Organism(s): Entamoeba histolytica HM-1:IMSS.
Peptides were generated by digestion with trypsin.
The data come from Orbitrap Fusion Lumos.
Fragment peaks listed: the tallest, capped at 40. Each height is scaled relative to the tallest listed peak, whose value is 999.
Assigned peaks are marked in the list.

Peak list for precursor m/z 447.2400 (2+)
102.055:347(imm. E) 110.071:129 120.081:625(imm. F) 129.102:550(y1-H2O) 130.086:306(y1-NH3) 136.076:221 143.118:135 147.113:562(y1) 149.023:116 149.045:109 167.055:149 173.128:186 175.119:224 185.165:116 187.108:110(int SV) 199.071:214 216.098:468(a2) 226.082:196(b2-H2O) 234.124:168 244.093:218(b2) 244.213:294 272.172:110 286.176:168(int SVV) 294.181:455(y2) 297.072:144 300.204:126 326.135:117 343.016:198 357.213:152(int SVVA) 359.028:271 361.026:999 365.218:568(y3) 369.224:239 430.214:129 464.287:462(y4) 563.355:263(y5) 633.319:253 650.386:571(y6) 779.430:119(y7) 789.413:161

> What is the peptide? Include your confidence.
NESVVAFK (confidence 0.99)

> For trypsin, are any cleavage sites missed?
The peptide contains none.

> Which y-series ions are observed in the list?
y1, y2, y3, y4, y5, y6 and y7.

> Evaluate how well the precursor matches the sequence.
We calculate m/z 447.2400, so the error is 0.0 ppm.